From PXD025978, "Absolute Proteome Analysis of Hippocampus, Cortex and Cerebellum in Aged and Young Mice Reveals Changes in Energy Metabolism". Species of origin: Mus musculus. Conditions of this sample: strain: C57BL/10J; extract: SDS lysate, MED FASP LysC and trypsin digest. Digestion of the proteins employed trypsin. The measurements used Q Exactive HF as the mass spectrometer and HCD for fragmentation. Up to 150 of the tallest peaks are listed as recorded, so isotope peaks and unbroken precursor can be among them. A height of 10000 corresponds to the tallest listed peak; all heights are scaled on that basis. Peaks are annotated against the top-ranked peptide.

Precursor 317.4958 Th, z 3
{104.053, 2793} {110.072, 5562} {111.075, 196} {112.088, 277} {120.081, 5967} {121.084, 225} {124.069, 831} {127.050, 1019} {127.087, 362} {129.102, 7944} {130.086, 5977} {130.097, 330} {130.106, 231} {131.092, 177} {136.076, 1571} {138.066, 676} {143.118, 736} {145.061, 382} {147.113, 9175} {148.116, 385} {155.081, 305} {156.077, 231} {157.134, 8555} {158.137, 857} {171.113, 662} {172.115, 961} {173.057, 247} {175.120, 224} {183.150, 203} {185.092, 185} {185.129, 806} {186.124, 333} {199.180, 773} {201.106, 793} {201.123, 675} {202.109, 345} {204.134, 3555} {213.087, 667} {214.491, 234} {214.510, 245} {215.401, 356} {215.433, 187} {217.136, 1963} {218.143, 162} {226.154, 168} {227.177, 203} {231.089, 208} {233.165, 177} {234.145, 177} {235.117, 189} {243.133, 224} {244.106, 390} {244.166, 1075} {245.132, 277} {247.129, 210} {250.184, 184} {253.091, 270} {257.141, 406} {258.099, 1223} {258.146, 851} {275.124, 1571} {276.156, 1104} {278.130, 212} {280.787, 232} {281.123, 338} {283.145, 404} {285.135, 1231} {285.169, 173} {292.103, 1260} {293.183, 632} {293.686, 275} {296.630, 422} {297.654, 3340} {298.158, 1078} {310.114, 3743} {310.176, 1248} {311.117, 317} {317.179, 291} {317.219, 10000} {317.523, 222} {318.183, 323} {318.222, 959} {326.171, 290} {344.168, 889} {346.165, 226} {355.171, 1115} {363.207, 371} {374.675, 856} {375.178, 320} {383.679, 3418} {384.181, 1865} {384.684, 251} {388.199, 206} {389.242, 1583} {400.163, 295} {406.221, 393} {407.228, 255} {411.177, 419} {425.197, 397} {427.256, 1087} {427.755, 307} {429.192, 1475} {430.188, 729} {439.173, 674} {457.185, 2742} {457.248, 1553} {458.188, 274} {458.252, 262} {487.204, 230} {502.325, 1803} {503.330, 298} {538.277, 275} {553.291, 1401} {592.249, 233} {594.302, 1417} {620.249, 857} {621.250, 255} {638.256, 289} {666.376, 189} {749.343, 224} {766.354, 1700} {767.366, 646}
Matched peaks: y1 +K at 147.113, y2 +Y at 310.176, y3 +F at 457.248, y4 +H at 594.302, y4^2 at 297.654, y5^2 +D at 355.171, y6 +G at 766.354, y6^2 at 383.679, b2 +AI at 185.129, y1-H2O at 129.102, y1-NH3 at 130.086, y5-H2O^2 at 346.165, y6-H2O^2 at 374.675, a2 at 157.134, internal IG-CO at 143.118, internal GD-CO at 145.061, internal IG at 171.113, internal GD at 173.057, internal DH at 253.091, internal HF-CO at 257.141, internal HF at 285.135, internal GDH at 310.114, internal DHF at 400.163, internal GDHF at 457.185, immonium H at 110.072, immonium F at 120.081, immonium Y at 136.076, immonium H 13C at 111.075, immonium F 13C at 121.084, y1-H2O 13C at 130.106, y1-NH3 13C at 131.092, y1 13C at 148.116, a2 13C at 158.137, y4^2 13C at 298.158, internal GDH 13C at 311.117, y6-H2O^2 13C at 375.178, y6^2 13C at 384.181, y6^2 13C2 at 384.684, internal GDHF 13C at 458.188, y3 13C at 458.252
Possible peptides:
* AIGDHFYK, secure
Chemical formula: C45H63N11O12
Precursor error: -0.2 ppm
Intensity explained: 57%
Cleavages seen: 6 of 7
Protein's organism: Mus musculus
Looks chimeric with: HHPDLIFCRK (4+, m/z 317.17): b2 at 275.124, y3 at 406.221, b4 at 487.204, y4 at 553.291, y5 at 666.376